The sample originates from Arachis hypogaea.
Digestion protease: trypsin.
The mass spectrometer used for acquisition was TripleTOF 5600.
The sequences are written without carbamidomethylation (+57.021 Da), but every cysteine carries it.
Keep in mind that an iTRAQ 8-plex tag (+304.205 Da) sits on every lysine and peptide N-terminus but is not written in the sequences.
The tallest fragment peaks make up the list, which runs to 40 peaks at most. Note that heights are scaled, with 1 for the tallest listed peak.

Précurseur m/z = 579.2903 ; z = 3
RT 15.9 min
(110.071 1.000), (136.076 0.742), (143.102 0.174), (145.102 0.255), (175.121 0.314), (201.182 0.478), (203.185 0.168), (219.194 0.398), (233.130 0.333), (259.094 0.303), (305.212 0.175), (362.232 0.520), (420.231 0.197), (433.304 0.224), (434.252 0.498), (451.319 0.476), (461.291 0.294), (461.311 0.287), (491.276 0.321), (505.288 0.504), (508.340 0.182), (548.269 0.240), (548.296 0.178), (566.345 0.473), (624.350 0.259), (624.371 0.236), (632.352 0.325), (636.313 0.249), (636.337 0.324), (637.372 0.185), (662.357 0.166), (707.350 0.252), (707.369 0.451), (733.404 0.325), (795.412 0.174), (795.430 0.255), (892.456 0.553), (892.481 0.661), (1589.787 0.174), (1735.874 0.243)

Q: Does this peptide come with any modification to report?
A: No, there is none to report.

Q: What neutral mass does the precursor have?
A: It is 1734.849 Da, since (m/z − 1.00728) × 3 gives that value.

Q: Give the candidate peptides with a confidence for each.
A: EAMAHPYFNPVR (secure)

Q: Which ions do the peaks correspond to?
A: y1 (175.121); y5 (632.352); y6 (795.412); y7 (892.456); b1 (434.252); b2 (505.288); b3 (636.337); b4 (707.369); Imm-H (110.071); Imm-Y (136.076); whole tag (305.212)

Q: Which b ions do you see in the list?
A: b1, b2, b3 and b4.

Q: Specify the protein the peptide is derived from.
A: Casein kinase II subunit alpha (Ahy_Scaffold1g106987, A0A444WU11), residues 402 to 413 (shared; other genes: 1).

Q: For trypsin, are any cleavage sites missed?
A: No.